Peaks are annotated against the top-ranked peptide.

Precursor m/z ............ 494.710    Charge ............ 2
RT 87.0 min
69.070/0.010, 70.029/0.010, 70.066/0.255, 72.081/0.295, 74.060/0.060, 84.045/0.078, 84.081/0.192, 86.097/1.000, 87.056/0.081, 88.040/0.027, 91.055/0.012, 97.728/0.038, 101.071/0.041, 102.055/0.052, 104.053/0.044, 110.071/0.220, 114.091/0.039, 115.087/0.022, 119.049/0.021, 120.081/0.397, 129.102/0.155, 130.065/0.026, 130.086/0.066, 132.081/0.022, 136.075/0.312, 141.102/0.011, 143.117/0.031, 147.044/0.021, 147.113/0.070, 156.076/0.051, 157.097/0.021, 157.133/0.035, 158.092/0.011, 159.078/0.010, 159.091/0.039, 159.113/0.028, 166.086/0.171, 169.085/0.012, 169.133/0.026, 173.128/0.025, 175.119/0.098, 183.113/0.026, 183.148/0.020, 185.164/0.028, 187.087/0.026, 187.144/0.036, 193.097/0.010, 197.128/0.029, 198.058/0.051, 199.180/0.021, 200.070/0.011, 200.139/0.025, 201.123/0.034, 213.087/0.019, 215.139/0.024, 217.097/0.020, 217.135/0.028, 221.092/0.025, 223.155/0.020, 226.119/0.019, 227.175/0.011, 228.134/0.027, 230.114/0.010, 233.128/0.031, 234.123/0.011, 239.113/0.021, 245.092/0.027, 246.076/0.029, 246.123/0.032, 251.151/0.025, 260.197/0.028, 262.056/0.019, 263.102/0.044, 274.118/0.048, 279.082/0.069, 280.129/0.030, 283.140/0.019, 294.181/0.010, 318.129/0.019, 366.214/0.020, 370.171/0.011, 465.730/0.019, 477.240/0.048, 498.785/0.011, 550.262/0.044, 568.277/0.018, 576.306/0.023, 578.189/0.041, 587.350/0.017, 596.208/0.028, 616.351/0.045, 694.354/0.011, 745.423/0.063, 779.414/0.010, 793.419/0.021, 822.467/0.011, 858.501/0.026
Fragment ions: T immonium = 74.060, E-H2O immonium = 84.045, L/I immonium = 86.097, N immonium = 87.056, E immonium = 102.055, M immonium = 104.053, F immonium = 120.081, y_1 = 166.086, y_2-NH3 = 263.102, b_2 = 279.082, y_2 = 280.129, internal SET = 318.129, y_4-NH3 = 477.240, b_5-H2O = 578.189, b_5 = 596.208
Best hit: MM(ox)SETLNF
Certainty: likely, 75%
Alternatives: M(ox)MSETLNF, unlikely, 20%

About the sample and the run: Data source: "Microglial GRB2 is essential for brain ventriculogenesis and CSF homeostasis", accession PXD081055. The biological material was derived from Mus musculus. Recorded for this sample: material: whole brain; genotype: wild type (Grb2 fl/fl control). Protease used: trypsin. Note that the data were acquired on Q Exactive Plus with HCD fragmentation.